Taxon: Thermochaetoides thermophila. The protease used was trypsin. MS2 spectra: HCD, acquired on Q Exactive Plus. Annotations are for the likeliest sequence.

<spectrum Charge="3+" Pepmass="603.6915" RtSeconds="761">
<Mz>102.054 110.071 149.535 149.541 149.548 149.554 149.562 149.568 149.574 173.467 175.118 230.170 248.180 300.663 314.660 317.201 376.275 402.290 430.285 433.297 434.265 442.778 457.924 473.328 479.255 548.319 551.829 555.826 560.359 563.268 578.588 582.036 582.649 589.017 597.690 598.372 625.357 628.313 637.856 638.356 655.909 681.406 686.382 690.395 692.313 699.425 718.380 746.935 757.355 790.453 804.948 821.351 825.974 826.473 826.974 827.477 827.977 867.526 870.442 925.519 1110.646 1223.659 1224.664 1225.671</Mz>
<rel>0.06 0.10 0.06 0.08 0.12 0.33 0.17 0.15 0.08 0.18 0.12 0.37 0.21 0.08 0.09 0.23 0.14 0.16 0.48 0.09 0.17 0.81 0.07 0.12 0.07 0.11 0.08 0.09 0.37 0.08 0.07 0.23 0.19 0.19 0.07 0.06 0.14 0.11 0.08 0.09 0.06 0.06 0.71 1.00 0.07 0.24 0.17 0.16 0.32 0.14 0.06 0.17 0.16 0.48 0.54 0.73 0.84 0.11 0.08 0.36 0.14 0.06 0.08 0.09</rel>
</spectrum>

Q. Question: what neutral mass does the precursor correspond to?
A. Using (m/z − 1.00728) × 3, the mass is 1808.053 Da.

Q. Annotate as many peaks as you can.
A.
y1 +K(+229.16) 376.275
y3 +PS 560.359
y6++ +PAR 442.778
y8 +PE 1110.646
y8++ 555.826
y11++ +PAT 690.395
y12++ +I 746.935
b1 +(+229.16)-S 317.201
b2 +I 430.285
b4 +PA 598.372
b5 +T 699.425
b7 +PE 925.519
b10++ +PAR 625.357
y6-NH3 867.526
y6-NH3++ 434.265
b5-H2O 681.406
a2 402.290
precursor-H2O+++ 597.690
immonium E 102.054
cleaved tag 230.170

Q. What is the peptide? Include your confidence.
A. (+229.16)-SIPATPEPARPSK(+229.16)
Reliability: 0.99